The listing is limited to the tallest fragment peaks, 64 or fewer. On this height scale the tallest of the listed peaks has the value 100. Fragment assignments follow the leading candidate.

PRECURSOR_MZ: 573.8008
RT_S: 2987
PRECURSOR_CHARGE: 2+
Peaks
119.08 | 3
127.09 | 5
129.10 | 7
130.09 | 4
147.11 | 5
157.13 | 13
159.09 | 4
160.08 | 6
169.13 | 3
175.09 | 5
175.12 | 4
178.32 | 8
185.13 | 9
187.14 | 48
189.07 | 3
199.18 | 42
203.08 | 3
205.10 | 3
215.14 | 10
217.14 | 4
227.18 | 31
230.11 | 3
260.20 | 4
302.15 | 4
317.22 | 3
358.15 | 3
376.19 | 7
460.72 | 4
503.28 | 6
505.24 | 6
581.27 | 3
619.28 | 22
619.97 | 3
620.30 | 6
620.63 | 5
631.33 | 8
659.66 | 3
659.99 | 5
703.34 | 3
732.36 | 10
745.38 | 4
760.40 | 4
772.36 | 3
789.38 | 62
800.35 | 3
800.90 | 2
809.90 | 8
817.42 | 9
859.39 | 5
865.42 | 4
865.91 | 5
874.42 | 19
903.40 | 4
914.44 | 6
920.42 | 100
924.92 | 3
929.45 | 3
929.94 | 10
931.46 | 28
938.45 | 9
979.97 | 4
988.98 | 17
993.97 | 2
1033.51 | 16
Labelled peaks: y1+ = 175.12; y3+ = 376.19; y4+ = 505.24; y5+ = 619.28; y6+ = 732.36; y7+ = 789.38; y8+ = 920.42; y8++ = 460.72; y9+ = 1033.51; b2+ = 227.18; y7-NH3+ = 772.36; y8-NH3+ = 903.40; a2+ = 199.18; int. MG = 189.07; int. LMG = 302.15
Putative peptide: ILMGLNESNR (prob. 95%)
Mods: none | Monoisotopic mass: 1145.5863 Da | Explained intensity: 49%

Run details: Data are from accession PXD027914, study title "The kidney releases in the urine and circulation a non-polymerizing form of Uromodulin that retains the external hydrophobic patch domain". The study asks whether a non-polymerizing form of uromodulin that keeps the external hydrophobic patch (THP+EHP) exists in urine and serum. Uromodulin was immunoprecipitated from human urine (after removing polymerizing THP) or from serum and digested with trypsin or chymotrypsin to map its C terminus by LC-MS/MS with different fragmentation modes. Sample conditions: organism: Homo sapiens; method: Orbitrap Fusion Lumos, trypsin digest, EThcD. The protease here was trypsin. Frag. method: HCD.